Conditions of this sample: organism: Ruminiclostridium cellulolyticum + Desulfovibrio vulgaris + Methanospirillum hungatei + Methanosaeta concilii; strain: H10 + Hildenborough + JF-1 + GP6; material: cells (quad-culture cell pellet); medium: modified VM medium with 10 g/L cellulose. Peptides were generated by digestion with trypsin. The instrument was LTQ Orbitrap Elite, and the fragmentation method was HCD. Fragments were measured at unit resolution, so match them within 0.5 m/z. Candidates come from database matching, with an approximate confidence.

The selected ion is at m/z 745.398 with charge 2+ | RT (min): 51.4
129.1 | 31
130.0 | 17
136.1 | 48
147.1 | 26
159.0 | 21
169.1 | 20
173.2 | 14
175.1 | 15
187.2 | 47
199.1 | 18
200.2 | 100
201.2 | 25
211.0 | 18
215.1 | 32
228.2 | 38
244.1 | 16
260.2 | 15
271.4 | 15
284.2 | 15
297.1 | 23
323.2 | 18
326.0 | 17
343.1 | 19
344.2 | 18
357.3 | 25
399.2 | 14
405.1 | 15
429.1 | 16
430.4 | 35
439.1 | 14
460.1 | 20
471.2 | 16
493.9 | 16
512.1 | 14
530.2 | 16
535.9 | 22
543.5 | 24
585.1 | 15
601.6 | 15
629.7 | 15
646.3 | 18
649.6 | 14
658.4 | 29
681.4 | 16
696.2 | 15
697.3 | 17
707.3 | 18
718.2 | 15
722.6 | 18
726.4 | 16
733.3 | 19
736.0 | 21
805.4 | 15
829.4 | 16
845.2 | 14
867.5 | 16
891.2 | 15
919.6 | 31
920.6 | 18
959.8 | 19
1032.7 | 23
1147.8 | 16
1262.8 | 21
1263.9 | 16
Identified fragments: {"y1-H2O": 129.1, "y1": 147.1, "a2": 200.2, "b2": 228.2, "y2": 260.2, "b3": 343.1, "y4": 430.4, "y5": 543.5, "y6": 658.4, "y8": 919.6, "y8 13C": 920.6, "y9": 1032.7, "y10": 1147.8, "y11": 1262.8, "y11 13C": 1263.9}
Proposed peptides: {"NLDDINFDLGLIK": "99%"}
Modified residues: none; Elemental formula: C67H108N16O22; Calculated monoisotopic mass: 1488.7824 Da; Matched intensity: 33%; Bonds covered: 9 of 12; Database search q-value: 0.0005; Species: Ruminiclostridium cellulolyticum; Precursor neutral mass: 1488.781 Da; Cleavage: one end was not made by the enzyme; Residues the ladder does not order: N1-L2, N6-F7, G10-L11